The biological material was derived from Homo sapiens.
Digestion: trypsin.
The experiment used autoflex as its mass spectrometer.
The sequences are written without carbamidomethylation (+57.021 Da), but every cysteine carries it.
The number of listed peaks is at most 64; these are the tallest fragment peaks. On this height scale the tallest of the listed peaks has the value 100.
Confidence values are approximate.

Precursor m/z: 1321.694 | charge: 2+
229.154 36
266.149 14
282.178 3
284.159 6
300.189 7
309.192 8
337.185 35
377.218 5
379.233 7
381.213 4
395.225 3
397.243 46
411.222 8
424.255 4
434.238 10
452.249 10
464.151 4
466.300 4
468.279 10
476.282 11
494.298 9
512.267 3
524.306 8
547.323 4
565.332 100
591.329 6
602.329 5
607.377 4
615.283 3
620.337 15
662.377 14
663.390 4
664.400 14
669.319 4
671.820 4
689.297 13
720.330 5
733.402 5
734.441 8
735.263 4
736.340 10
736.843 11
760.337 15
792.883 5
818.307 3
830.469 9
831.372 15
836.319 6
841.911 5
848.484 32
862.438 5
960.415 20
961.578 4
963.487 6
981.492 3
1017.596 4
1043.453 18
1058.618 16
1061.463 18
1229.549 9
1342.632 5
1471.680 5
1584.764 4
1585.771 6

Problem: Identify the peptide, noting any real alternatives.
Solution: KPS[Phospho]PAQAAETPALELPLPSVPAPAPL [98%]

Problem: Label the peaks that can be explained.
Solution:
- 229.154: y2
- 266.149: int PAP
- 282.178: y3-18
- 284.159: int PSV
- 300.189: y3
- 337.185: int PAPA
- 379.233: y4-18
- 381.213: int PSVP
- 395.225: int PLPS
- 397.243: y4
- 411.222: int PALE
- 434.238: int PAPAP
- 452.249: int PSVPA
- 464.151: int S[Phospho]PAQ
- 468.279: y5
- 494.298: int PLPSV
- 524.306: int PALEL
- 565.332: y6
- 664.400: y7
- 671.820: b13(2+)
- 689.297: b6
- 733.402: b8-98
- 736.340: b14(2+)
- 736.843: b14(2+) isotope
- 760.337: b7
- 792.883: b15(2+)
- 830.469: y9-18
- 831.372: b8
- 848.484: y9
- 862.438: b9-98
- 960.415: b9
- 963.487: b10-98
- 1043.453: b10-18
- 1058.618: y11
- 1061.463: b10
- 1229.549: b12
- 1342.632: b13
- 1471.680: b14
- 1584.764: b15
- 1585.771: b15 isotope

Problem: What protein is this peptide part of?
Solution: Negative elongation factor B (NELFB, Q8WX92), residues 555 to 580.